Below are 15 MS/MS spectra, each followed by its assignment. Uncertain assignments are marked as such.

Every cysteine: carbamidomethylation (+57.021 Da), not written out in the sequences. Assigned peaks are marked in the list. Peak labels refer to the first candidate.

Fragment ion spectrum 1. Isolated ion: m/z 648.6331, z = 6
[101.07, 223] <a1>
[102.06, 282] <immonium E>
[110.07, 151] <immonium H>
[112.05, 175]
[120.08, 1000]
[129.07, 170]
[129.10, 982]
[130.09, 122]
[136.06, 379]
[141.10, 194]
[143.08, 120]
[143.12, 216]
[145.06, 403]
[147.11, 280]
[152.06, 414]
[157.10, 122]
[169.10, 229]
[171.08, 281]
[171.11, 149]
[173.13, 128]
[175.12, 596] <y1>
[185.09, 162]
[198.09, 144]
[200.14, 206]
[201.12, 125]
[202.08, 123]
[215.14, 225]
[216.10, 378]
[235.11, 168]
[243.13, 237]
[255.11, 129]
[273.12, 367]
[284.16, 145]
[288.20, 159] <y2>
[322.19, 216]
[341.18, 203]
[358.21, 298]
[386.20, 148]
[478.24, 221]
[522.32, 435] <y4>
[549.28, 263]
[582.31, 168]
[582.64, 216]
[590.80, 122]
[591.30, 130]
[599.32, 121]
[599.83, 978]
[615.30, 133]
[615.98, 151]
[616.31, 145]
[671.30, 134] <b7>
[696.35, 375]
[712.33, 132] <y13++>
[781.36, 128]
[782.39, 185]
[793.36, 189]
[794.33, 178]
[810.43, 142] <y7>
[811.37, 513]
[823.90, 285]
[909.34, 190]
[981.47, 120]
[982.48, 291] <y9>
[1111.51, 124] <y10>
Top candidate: QGTESPALATSST(ph)PDKPASLAAGNEPSQEGDSSNPHIR via the M+2 peak
P(correct): 15%
Could also be: QGTES(ph)PALATSSTPDKPASLAAGNEPSQEGDSSNPHIR via the M+2 peak (prob. 10%); QGTESPALATSSTPDKPAS(ph)LAAGNEPSQEGDSSNPHIR via the M+2 peak (prob. 10%); QGTESPALATS(ph)STPDKPASLAAGNEPSQEGDSSNPHIR via the M+2 peak (prob. 5%); another sequence or form (prob. 60%)

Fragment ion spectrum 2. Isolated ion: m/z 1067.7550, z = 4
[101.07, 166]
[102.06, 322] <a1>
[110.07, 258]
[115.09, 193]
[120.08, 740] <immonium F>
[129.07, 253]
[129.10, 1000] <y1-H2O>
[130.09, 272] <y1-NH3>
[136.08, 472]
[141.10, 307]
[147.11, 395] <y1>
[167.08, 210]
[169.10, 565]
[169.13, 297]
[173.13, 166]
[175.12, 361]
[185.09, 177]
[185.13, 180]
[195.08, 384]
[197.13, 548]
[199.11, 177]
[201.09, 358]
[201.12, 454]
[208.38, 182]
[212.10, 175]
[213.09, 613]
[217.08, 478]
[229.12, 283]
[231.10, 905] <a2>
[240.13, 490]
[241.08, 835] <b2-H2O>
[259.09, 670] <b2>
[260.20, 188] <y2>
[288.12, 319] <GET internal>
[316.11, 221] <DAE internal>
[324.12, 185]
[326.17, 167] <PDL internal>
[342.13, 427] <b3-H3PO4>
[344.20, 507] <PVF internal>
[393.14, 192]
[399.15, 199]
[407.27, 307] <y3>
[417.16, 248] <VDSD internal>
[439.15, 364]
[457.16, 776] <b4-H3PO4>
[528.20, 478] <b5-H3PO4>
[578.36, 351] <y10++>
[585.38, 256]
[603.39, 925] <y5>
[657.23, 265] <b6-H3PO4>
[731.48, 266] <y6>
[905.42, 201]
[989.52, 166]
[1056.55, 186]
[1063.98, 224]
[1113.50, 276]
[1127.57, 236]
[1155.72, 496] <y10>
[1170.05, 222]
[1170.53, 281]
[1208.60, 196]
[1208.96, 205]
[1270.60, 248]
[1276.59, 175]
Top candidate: EET(ph)DAELVDSDIRGETSGGSNERLEPEDPDLVKPVFLK via the M+2 peak
P(correct): 25%
Could also be: EETDAELVDS(ph)DIRGETSGGSNERLEPEDPDLVKPVFLK via the M+2 peak (prob. 20%); EETDAELVDSDIRGETS(ph)GGSNERLEPEDPDLVKPVFLK via the M+2 peak (prob. 15%); EETDAELVDSDIRGETSGGS(ph)NERLEPEDPDLVKPVFLK via the M+2 peak (prob. 10%); another sequence or form (prob. 30%)

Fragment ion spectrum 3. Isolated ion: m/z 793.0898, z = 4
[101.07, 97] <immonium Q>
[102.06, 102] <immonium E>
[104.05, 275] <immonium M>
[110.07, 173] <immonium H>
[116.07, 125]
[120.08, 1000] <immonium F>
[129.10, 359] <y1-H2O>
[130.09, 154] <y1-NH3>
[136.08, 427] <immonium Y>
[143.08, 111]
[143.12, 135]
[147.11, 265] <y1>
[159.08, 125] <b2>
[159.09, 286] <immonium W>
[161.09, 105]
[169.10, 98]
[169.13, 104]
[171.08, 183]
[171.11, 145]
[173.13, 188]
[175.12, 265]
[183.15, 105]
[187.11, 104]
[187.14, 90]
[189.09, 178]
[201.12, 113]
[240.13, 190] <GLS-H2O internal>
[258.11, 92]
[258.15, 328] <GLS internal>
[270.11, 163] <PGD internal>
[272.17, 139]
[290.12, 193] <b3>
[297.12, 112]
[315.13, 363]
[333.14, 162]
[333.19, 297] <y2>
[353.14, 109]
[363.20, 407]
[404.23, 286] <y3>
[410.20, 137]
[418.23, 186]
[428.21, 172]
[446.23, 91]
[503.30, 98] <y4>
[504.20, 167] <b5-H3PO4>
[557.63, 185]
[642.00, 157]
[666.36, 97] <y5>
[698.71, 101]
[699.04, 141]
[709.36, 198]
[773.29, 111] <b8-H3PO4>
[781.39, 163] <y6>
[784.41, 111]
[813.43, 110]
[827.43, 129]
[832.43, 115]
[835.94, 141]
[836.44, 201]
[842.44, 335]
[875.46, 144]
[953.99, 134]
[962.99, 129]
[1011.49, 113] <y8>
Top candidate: TGMMT(ph)PGDFASLQESHEGLSTEDYVAWK via the M+2 peak
P(correct): 55%
Could also be: TGMMTPGDFAS(ph)LQESHEGLSTEDYVAWK via the M+2 peak (prob. 10%); TGMMTPGDFASLQESHEGLS(ph)TEDYVAWK via the M+2 peak (prob. 10%); TGMMTPGDFASLQES(ph)HEGLSTEDYVAWK via the M+2 peak (prob. 5%)
Protein's organism: Neurospora crassa

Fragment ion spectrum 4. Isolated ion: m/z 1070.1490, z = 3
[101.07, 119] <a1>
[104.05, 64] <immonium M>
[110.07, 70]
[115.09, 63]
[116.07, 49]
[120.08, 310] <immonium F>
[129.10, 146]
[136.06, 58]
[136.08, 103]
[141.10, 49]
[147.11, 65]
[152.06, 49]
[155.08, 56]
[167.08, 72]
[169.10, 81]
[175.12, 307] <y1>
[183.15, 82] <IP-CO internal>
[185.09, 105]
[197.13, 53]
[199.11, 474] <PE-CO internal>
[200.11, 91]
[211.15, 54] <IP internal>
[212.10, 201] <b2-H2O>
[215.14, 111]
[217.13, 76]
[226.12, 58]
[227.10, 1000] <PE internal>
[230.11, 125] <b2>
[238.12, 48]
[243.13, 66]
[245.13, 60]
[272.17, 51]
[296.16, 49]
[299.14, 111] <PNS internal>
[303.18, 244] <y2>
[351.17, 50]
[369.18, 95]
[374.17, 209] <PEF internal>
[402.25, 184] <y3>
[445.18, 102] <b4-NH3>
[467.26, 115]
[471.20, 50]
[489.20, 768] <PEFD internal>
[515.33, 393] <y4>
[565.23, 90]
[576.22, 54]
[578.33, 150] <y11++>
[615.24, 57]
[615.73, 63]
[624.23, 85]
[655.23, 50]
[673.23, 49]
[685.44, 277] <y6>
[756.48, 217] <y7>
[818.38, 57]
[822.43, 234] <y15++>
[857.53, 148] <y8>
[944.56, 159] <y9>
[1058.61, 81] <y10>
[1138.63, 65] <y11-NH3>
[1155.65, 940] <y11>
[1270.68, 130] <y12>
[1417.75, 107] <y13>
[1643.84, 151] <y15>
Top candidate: QTTMM(ox)S(ph)NASDDTAIPEFDPNSTAGILVQR via the M+2 peak
P(correct): 45%
Could also be: QTTMM(ox)SNAS(ph)DDTAIPEFDPNSTAGILVQR via the M+2 peak (prob. 20%); QTTMM(ox)SNASDDT(ph)AIPEFDPNSTAGILVQR via the M+2 peak (prob. 5%); QTT(ph)MM(ox)SNASDDTAIPEFDPNSTAGILVQR via the M+2 peak (prob. 5%); another sequence or form (prob. 25%)

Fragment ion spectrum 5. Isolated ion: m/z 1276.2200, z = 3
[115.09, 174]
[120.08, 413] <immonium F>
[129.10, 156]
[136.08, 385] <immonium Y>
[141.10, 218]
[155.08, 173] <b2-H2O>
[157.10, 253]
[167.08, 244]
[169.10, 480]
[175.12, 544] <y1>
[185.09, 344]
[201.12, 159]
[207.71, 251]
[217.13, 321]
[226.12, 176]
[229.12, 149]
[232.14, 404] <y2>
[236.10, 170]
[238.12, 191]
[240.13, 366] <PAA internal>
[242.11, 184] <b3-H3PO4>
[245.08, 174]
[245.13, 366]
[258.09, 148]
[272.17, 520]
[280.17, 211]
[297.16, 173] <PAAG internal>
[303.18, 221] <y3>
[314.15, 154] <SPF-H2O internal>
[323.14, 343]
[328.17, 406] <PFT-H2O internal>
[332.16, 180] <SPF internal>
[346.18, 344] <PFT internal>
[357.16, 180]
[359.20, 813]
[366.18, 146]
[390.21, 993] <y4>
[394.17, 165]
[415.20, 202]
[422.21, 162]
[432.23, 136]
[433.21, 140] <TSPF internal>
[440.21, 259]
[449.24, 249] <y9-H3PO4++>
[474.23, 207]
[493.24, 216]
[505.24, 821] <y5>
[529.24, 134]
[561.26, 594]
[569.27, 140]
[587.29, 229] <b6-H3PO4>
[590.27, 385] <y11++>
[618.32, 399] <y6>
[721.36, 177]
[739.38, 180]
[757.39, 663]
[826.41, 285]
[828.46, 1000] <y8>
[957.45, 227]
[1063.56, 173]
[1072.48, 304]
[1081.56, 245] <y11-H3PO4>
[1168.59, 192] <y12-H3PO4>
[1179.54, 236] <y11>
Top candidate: ATS(ph)PFTPTSPFSYGGYSPSSPAAGYSPSS(ph)PLLDSAGR via the M+2 peak
P(correct): 20%
Could also be: ATSPFT(ph)PTSPFSYGGYSPSSPAAGYSPSS(ph)PLLDSAGR via the M+2 peak (prob. 15%); ATSPFTPTS(ph)PFSYGGYSPSSPAAGYSPSS(ph)PLLDSAGR via the M+2 peak (prob. 15%); ATSPFTPTSPFSYGGYSPSS(ph)PAAGYSPSS(ph)PLLDSAGR via the M+2 peak (prob. 5%); another sequence or form (prob. 45%)

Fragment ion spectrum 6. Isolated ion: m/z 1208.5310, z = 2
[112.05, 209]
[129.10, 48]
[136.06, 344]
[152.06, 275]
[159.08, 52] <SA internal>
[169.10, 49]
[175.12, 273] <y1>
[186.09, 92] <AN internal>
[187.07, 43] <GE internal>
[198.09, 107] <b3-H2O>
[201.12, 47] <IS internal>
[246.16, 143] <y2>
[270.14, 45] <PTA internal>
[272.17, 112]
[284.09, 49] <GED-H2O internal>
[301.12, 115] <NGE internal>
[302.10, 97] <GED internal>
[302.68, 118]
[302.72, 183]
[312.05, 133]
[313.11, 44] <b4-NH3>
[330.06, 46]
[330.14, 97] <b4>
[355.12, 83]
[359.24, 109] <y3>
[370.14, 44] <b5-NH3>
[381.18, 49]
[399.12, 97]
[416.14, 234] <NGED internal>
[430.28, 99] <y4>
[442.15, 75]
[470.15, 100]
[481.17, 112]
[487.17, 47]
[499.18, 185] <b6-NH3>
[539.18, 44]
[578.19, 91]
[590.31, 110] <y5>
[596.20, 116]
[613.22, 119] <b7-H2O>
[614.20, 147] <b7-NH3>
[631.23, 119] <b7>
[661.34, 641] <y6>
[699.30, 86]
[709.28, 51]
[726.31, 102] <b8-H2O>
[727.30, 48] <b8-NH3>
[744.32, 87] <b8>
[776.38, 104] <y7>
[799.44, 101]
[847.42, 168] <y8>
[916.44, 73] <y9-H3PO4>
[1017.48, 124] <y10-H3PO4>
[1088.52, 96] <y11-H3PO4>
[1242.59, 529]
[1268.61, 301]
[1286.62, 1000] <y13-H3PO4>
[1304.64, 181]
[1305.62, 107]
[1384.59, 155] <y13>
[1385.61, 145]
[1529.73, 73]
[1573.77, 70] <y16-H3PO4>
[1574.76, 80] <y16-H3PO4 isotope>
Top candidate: GSANGEDISTVPTATS(ph)ADACALAR via the M+1 peak
P(correct): 95%
Could also be: GSANGEDISTVPTAT(ph)SADACALAR via the M+1 peak (prob. 5%)
Modifications: phosphorylation on S16
Monoisotopic mass: 2414.0421 Da
Matched intensity: 57%
Protein's organism: Neurospora crassa

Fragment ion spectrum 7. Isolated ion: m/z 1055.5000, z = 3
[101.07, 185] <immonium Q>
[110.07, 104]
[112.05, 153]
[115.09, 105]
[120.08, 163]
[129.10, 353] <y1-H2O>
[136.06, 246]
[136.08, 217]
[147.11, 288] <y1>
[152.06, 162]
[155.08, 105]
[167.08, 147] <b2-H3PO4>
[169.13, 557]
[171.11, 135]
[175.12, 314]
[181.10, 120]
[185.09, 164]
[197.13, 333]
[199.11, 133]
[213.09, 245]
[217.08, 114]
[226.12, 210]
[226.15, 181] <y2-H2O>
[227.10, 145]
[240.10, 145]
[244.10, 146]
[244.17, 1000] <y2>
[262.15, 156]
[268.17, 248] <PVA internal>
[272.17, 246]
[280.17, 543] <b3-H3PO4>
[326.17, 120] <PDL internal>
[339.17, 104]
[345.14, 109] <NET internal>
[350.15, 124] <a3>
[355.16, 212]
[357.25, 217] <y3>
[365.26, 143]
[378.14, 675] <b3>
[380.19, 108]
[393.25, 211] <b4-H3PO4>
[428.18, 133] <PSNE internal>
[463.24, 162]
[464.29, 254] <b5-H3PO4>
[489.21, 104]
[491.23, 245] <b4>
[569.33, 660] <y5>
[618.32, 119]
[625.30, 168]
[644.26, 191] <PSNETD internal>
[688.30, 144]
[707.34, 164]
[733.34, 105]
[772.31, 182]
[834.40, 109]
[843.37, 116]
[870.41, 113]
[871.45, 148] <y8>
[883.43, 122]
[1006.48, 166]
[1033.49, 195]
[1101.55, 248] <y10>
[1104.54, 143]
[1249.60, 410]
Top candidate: S(ph)PLIASTPSNETDQPVASSVTENSTPDLPK via the M+2 peak
P(correct): 90%
Modifications: phosphorylation on S1
Monoisotopic mass: 3161.4653 Da
Matched intensity: 46%
Protein's organism: Neurospora crassa

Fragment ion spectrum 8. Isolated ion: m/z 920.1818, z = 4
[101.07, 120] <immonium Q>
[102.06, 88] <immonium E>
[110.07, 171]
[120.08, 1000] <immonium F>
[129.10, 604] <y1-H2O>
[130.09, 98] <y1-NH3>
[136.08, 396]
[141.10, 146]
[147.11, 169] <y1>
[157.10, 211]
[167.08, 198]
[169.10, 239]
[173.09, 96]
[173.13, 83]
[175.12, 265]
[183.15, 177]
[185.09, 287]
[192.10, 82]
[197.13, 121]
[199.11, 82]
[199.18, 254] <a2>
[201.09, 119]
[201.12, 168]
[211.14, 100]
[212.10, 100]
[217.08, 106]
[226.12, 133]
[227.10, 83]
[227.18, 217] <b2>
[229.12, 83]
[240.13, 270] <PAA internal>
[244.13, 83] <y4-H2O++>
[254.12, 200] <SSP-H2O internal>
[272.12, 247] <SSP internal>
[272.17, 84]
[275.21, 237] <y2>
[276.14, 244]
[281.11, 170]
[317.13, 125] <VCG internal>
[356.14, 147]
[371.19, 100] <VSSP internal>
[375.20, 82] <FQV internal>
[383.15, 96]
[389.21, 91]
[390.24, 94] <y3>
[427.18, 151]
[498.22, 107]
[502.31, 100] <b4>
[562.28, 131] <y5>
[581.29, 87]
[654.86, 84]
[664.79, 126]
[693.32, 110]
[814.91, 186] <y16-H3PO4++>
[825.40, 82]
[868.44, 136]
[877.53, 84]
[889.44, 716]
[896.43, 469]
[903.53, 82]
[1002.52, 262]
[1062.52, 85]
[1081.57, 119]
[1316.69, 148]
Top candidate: LIFQVCGVSSPSPSSESSTPAATSDDVS(ph)IKGDDKK via the M+1 peak
P(correct): 20%
Could also be: LIFQVCGVSSPSPSSESSTPAATS(ph)DDVSIKGDDKK via the M+1 peak (prob. 10%); LIFQVCGVSSPSPSSESSTPAAT(ph)SDDVSIKGDDKK via the M+1 peak (prob. 10%); LIFQVCGVSS(ph)PSPSSESSTPAATSDDVSIKGDDKK via the M+1 peak (prob. 5%); another sequence or form (prob. 55%)

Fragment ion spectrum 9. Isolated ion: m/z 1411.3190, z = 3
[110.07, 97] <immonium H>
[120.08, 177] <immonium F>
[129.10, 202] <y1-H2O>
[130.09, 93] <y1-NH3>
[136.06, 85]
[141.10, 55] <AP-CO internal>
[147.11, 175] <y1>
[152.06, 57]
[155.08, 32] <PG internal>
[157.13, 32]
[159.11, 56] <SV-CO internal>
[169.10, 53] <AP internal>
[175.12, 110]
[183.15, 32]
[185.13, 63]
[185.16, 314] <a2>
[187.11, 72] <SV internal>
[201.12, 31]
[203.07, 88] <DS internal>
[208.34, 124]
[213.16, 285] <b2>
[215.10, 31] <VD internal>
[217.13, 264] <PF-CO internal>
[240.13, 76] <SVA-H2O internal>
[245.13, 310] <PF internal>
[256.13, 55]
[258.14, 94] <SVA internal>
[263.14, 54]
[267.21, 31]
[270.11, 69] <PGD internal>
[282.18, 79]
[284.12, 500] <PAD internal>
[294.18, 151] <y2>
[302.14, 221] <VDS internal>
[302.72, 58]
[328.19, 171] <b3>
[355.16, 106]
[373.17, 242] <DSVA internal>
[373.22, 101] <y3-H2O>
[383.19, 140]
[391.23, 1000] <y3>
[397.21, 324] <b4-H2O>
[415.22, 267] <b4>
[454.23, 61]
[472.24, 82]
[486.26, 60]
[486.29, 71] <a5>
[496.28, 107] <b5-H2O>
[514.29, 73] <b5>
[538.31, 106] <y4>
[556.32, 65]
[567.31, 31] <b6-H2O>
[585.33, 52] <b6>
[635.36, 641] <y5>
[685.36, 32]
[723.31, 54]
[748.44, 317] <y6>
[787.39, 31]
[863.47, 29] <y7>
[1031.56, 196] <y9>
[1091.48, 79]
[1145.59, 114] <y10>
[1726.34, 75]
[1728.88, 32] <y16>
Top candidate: IVDSVAPGDS(ph)ASHAGIES(ph)PSHSQLGGIQEVNPADIPFPFK via the M+1 peak
P(correct): 20%
Could also be: IVDSVAPGDSAS(ph)HAGIES(ph)PSHSQLGGIQEVNPADIPFPFK via the M+1 peak (prob. 15%); IVDSVAPGDSASHAGIES(ph)PSHS(ph)QLGGIQEVNPADIPFPFK via the M+1 peak (prob. 15%); IVDSVAPGDSASHAGIES(ph)PS(ph)HSQLGGIQEVNPADIPFPFK via the M+1 peak (prob. 10%); another sequence or form (prob. 40%)

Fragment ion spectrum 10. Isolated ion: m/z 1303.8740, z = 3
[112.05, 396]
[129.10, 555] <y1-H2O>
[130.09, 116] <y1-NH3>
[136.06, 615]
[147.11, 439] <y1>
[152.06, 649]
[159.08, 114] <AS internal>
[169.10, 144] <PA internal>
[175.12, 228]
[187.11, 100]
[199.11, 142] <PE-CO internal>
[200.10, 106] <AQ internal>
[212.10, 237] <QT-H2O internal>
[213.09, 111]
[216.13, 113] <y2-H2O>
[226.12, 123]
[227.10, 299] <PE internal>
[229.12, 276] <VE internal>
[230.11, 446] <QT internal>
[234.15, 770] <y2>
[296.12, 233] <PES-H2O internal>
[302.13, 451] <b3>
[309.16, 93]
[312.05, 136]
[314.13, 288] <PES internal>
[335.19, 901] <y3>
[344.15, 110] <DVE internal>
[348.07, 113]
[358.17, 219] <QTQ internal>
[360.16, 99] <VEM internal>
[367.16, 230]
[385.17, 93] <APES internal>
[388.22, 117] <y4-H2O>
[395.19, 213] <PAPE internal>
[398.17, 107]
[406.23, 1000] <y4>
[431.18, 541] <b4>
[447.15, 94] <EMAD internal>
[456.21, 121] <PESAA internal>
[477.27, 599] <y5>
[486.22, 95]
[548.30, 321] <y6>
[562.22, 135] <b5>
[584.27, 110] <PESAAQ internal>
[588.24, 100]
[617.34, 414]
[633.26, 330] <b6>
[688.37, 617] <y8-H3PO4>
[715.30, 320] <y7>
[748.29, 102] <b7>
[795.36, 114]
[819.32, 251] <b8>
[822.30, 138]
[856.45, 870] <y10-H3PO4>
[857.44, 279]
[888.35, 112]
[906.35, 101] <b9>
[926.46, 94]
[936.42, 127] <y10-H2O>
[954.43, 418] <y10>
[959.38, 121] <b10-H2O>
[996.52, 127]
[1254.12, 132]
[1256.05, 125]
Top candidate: SDVEMADASAAQT(ph)PAPESAAQTQQTDDASPAAS(ph)AAATSK via the M+1 peak
P(correct): 50%
Could also be: SDVEMADASAAQTPAPESAAQTQQTDDAS(ph)PAAS(ph)AAATSK via the M+1 peak (prob. 25%); SDVEMADASAAQTPAPESAAQTQQT(ph)DDASPAAS(ph)AAATSK via the M+1 peak (prob. 10%); another sequence or form (prob. 15%)

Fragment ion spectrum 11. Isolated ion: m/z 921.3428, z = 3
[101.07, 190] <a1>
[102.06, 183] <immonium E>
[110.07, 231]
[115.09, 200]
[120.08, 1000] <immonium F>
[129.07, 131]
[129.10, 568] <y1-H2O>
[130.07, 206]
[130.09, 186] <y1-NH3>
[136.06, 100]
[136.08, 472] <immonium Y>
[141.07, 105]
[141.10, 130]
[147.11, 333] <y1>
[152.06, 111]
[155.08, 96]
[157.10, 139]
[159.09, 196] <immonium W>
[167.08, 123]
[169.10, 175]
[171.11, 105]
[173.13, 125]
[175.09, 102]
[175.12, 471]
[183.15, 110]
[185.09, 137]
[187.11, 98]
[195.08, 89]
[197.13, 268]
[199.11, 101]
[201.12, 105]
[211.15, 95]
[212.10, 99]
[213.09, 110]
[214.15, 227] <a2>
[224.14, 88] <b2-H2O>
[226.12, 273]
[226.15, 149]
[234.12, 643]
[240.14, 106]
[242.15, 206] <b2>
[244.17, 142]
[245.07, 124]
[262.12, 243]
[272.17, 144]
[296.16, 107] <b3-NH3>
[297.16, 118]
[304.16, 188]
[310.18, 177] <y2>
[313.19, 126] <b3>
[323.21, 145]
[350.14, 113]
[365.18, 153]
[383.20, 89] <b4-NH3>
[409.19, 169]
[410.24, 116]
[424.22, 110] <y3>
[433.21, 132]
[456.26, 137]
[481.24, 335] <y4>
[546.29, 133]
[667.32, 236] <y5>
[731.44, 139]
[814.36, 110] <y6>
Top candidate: QLASVGFDDDS(ph)DDEDEEM(ox)WGNYK via the M+1 peak
P(correct): 65%
Could also be: QLAS(ph)VGFDDDSDDEDEEM(ox)WGNYK via the M+1 peak (prob. 25%)
Protein's organism: Neurospora crassa

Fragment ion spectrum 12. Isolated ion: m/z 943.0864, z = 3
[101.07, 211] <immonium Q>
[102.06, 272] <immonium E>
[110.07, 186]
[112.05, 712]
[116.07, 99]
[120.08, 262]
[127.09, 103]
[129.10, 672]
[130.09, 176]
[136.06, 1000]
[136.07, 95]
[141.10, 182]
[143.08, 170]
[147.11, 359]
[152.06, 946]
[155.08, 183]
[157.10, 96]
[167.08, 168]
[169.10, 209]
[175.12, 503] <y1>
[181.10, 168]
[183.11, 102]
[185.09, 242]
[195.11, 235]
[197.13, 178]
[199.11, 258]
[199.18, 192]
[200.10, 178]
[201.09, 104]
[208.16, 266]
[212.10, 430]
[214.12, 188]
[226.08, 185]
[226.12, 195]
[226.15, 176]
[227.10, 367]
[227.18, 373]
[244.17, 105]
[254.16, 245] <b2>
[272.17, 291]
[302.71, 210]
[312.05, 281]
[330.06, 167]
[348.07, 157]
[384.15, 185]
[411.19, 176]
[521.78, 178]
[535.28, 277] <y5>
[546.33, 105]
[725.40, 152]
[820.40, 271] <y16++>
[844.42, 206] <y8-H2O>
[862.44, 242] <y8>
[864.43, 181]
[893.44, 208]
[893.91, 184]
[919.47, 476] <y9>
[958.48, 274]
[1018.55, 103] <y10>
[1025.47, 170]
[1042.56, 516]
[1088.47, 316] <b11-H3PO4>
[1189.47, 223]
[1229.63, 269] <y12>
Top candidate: RPSGGSMM(ox)GQT(ph)PPESPNVGPVMGTTTR via the M+2 peak
P(correct): 30%
Could also be: RPSGGS(ph)M(ox)MGQTPPESPNVGPVMGTTTR via the M+2 peak (prob. 20%); RPSGGSM(ox)MGQT(ph)PPESPNVGPVMGTTTR via the M+2 peak (prob. 20%); RPS(ph)GGSM(ox)MGQTPPESPNVGPVMGTTTR via the M+2 peak (prob. 15%)
Protein's organism: Neurospora crassa

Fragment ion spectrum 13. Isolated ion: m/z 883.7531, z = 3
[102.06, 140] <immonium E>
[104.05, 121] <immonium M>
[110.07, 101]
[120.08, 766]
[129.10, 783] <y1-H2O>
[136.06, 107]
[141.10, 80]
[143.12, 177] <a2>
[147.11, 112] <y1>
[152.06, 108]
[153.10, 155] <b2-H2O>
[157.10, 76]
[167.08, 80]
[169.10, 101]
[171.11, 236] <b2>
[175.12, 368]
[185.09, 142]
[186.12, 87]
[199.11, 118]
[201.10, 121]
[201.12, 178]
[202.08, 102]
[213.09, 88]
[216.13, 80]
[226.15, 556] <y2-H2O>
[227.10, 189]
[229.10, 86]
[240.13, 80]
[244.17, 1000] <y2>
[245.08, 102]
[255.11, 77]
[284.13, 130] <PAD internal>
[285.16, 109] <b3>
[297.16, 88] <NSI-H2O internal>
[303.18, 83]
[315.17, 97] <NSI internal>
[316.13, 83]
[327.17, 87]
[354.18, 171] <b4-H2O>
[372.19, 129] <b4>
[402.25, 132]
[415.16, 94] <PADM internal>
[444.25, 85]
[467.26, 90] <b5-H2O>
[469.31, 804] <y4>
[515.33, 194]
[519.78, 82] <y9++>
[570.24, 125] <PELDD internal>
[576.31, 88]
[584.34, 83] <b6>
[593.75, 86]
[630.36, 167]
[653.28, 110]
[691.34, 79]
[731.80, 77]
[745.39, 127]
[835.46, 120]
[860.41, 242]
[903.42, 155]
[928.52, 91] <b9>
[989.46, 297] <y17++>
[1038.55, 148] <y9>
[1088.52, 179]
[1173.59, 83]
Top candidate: VANSIVSKEPADMST(ph)PELDDPKPK via the M+1 peak
P(correct): 65%
Could also be: VANSIVSKEPADMS(ph)TPELDDPKPK via the M+1 peak (prob. 25%)
Protein's organism: Neurospora crassa

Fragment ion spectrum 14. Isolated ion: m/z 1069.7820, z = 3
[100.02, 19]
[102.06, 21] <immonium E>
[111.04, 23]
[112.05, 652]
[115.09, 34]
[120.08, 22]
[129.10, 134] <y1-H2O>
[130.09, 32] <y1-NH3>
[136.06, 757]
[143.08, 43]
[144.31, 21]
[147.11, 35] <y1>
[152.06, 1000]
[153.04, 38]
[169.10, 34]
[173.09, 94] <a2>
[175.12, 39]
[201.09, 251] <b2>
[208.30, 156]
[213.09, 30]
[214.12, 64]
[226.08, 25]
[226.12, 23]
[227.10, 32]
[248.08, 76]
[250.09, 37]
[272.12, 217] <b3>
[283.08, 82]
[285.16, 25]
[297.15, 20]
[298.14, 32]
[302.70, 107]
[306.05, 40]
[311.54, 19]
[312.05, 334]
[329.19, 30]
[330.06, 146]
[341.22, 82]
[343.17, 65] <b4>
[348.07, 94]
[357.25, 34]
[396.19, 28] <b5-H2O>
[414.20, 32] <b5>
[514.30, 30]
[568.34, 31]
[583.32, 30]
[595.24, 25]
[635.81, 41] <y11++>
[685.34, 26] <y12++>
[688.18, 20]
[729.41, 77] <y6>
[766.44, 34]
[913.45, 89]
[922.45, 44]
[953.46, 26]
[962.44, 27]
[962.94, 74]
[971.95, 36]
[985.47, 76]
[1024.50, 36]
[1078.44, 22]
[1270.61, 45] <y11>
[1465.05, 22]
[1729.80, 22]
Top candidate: AEAAAADTEVTNSS(ph)NTGS(ph)VPDEEAPKEEVK via the M+1 peak
P(correct): 10%
Could also be: AEAAAADT(ph)EVTNSSNTGS(ph)VPDEEAPKEEVK via the M+1 peak (prob. 10%); AEAAAADTEVTNS(ph)SNTGS(ph)VPDEEAPKEEVK via the M+1 peak (prob. 10%); AEAAAADTEVTNSSNT(ph)GS(ph)VPDEEAPKEEVK via the M+1 peak (prob. 10%); another sequence or form (prob. 60%)

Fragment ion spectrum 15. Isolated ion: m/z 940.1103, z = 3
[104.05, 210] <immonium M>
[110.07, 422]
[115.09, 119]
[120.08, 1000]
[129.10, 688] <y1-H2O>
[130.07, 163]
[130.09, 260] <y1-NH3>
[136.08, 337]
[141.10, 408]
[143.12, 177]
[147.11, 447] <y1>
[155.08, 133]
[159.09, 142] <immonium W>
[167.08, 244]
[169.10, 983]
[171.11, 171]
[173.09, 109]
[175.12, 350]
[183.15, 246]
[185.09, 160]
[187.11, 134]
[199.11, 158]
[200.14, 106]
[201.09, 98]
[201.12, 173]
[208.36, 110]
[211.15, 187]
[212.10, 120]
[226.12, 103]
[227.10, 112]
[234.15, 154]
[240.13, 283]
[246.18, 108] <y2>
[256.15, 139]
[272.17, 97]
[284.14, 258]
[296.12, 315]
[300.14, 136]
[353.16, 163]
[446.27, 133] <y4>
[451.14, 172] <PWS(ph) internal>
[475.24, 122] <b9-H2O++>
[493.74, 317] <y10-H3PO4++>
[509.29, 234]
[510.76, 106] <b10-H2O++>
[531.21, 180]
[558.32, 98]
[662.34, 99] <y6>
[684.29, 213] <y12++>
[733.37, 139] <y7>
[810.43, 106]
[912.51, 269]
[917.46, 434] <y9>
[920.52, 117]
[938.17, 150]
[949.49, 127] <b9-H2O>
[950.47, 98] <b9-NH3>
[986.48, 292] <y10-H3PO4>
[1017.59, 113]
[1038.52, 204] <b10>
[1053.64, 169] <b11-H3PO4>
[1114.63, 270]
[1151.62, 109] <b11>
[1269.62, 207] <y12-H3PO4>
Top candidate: KLSISS(ph)IASALPAMPWS(ph)PSATDEAVK via the M+1 peak
P(correct): 30%
Could also be: KLSIS(ph)SIASALPAMPWS(ph)PSATDEAVK via the M+1 peak (prob. 30%); KLS(ph)ISSIASALPAMPWS(ph)PSATDEAVK via the M+1 peak (prob. 20%); KLSISSIAS(ph)ALPAMPWS(ph)PSATDEAVK via the M+1 peak (prob. 10%)
Protein's organism: Neurospora crassa

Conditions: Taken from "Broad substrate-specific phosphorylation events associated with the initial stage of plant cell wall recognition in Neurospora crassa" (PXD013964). Biological source: Neurospora crassa. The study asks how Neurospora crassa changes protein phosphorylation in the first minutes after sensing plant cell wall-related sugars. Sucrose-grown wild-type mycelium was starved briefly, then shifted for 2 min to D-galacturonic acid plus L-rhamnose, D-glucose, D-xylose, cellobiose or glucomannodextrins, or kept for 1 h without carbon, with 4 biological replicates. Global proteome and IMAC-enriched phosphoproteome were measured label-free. Enzyme: trypsin. Spectra were acquired on Q Exactive.